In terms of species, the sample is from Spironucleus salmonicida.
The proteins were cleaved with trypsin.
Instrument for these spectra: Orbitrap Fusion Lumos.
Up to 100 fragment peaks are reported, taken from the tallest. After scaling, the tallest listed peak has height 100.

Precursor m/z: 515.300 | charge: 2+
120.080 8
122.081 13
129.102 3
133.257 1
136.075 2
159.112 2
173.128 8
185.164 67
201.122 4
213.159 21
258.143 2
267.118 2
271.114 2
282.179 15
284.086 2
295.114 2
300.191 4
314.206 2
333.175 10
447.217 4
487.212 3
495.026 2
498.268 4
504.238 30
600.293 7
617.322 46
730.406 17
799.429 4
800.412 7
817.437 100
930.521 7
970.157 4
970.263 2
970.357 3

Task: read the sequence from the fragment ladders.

Precursor m/z = 515.300, charge = 2+, neutral mass = 1028.585 Da.

y ions, from the C-terminus, starting at water plus a proton (19.018):
y 333.175: +314.157 = perhaps K + W, or Q + W (order unknown)
y 447.217: +114.042 = N
y 504.238: +57.021 = G
y 617.322: +113.084 = L/I
y 730.406: +113.084 = L/I
y 817.437: +87.031 = S
y 930.521: +113.084 = L/I
Difference between MH+ and the last y ion: 99.07 = V

Beginning at a proton (1.007), read the b ions from the N-terminus:
b2 213.159: +212.152 = perhaps L/I + V (order unknown)
b3 300.191: +87.032 = S

That gives VLSLLGN(314.157 Da); these steps do not settle the rest. Any L could be I.

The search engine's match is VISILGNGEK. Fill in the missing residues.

The gap of 314.157 is GEK, calculated 314.159.
Its calculated mass is 1028.587 Da, and the precursor gives 1028.585.

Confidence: 0.99
What each peak is: 129.102 y1-18; 173.128 int(IS-28); 185.164 a2; 201.122 int(IS); 213.159 b2; 258.143 y2-18; 282.179 b3-18; 300.191 b3; 314.206 int(ISI); 333.175 y3; 447.217 y4; 487.212 y5-17; 504.238 y5; 600.293 y6-17; 617.322 y6; 730.406 y7; 799.429 y8-18; 800.412 y8-17; 817.437 y8; 930.521 y9